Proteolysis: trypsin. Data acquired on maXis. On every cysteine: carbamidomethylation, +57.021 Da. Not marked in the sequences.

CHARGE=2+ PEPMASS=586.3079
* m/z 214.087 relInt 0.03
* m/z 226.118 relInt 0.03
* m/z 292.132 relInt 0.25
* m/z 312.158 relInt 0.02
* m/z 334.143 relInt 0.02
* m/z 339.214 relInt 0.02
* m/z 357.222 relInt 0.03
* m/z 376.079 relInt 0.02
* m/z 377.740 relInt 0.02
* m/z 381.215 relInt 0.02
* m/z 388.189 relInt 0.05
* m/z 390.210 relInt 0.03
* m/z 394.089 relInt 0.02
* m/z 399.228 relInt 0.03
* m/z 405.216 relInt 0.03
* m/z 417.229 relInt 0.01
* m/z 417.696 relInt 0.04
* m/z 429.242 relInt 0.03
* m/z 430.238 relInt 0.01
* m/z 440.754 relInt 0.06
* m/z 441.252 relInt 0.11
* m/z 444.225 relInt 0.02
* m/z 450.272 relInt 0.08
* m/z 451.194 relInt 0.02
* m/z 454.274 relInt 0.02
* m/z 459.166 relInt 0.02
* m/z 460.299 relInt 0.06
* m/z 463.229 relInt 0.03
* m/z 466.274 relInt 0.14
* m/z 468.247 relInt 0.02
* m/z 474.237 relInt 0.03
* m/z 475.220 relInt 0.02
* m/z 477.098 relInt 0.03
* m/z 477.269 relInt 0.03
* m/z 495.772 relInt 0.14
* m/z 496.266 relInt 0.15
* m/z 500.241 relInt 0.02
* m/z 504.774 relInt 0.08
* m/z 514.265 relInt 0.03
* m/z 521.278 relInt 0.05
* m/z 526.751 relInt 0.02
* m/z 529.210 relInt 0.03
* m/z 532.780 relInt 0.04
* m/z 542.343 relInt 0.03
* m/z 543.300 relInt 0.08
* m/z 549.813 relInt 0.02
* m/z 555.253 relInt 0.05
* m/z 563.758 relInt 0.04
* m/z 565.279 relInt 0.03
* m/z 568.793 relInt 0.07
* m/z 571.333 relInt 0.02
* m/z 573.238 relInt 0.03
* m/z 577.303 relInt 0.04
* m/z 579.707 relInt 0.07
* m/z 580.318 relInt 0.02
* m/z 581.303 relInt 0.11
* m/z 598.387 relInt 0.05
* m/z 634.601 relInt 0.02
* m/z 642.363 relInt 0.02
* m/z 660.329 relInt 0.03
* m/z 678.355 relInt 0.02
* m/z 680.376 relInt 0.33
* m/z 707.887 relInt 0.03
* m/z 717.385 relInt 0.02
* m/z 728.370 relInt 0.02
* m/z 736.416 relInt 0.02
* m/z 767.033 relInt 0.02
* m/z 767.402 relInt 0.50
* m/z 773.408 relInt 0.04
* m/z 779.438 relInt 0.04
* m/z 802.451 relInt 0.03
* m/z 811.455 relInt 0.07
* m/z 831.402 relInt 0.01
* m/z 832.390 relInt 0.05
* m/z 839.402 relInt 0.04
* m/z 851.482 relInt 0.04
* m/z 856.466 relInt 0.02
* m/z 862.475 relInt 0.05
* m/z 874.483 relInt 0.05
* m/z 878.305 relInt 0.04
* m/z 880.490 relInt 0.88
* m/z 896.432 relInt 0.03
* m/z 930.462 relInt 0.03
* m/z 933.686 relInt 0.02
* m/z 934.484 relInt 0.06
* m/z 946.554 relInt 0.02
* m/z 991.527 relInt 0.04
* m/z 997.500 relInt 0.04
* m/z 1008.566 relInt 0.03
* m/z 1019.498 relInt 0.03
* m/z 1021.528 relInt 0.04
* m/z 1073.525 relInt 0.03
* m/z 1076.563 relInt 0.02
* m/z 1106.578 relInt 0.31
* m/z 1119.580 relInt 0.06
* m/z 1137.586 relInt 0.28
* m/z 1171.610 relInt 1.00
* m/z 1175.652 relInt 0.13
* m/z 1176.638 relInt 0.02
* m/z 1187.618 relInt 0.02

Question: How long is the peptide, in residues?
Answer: The peptide is 9 residues long.

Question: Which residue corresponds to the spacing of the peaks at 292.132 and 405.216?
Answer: Gap: 113.084 | Match: leucine or isoleucine (L/I) | Residue mass: 113.084

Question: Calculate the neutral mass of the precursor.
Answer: 1170.601 Da, which is the difference m/z − 1.00728 multiplied by 2.

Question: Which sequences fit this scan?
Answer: YQISVN(deam)KYR
Confidence in the match: 99%
Alternative assignments: none close

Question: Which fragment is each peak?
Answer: 292.132 b2 | 388.189 b3-NH3 | 405.216 b3 | 440.754 y7^2 | 466.274 y3 | 474.237 b4-H2O | 475.220 b4-NH3 | 495.772 y8-H2O^2 | 496.266 y8-NH3^2 | 504.774 y8^2 | 577.303 precursor-H2O^2 | 581.303 y4 | 680.376 y5 | 767.402 y6 | 862.475 y7-H2O | 880.490 y7 | 991.527 y8-NH3 | 997.500 b8 | 1008.566 y8 | 1171.610 precursor